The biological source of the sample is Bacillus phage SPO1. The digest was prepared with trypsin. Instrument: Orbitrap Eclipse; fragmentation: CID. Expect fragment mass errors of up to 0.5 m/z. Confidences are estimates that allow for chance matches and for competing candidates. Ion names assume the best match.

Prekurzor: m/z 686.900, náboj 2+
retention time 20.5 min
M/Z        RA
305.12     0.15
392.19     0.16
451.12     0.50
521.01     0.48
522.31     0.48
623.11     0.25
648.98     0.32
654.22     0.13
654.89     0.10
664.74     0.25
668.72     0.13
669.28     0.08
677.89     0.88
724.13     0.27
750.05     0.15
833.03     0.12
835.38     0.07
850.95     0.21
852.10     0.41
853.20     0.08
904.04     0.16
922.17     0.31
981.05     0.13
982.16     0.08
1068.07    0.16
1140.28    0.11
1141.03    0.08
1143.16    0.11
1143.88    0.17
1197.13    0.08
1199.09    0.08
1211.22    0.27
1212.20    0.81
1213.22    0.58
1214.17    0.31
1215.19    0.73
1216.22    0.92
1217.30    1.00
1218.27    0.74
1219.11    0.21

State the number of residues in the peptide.
The peptide is 7 residues long.

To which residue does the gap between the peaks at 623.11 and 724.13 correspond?
The residue mass of threonine (T) is 101.05, which matches the gap of 101.02.

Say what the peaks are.
451.12 → y(1)+ +K[TMTpro]
522.31 → y(2)+ +A
623.11 → y(3)+ +T
724.13 → y(4)+ +T
852.10 → y(5)+ +Q
392.19 → b(1)+ +[TMTpro]-S
521.01 → b(2)+ +E
648.98 → b(3)+ +Q
750.05 → b(4)+ +T
850.95 → b(5)+ +T
922.17 → b(6)+ +A
835.38 → y(5)-NH3+
833.03 → b(5)-H2O+
904.04 → b(6)-H2O+
677.89 → parent-H2O++
853.20 → y(5)+ isotope

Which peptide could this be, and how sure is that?
[TMTpro]-SEQTTAK[TMTpro]
Chance of being right: 0.99